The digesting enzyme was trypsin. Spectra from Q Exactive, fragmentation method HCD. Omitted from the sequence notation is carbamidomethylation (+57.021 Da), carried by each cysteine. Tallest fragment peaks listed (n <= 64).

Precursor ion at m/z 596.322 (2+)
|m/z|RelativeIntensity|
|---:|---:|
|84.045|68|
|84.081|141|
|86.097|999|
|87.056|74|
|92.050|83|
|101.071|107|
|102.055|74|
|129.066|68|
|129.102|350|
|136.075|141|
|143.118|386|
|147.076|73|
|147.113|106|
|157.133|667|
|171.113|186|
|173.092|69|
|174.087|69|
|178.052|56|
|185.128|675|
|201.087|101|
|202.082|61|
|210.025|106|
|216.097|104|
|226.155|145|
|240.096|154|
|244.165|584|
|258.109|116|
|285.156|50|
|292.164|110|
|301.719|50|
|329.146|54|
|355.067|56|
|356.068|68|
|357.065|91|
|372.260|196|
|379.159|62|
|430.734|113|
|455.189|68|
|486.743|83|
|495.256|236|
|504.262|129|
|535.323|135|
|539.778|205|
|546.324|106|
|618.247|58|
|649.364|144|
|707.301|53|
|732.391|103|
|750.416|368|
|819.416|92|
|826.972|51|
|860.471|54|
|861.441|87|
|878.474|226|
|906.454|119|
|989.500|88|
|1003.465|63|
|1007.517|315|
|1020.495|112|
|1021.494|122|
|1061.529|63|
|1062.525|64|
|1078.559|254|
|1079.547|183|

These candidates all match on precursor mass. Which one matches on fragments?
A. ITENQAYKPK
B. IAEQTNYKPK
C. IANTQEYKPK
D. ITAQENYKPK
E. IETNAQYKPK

Candidate B, IAEQTNYKPK. Looking at matched b and y ions, we get 6 for A, 12 for B, 9 for C, 8 for D and 6 for E.

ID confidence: 0.99
Annotation:
immonium E-H2O 84.05
immonium K-NH3 84.08
immonium L/I 86.10
immonium N 87.06
immonium Q 101.07
immonium E 102.06
y1-H2O 129.10
immonium Y 136.08
y1 147.11
a2 157.13
internal AE-CO 173.09
b2 185.13
internal AE 201.09
internal TN 216.10
y2-H2O 226.16
internal EQ-H2O 240.10
y2 244.17
internal EQ 258.11
internal YK 292.16
internal AEQ 329.15
y3 372.26
internal TNY 379.16
y7-H2O^2 430.73
y8-H2O^2 495.26
y8^2 504.26
y4 535.32
y9^2 539.78
y5 649.36
y6 750.42
y7-H2O 860.47
y7-NH3 861.44
y7 878.47
y8-H2O 989.50
y8 1007.52
y9-NH3 1061.53
y9-NH3 isotope 1062.53
y9 1078.56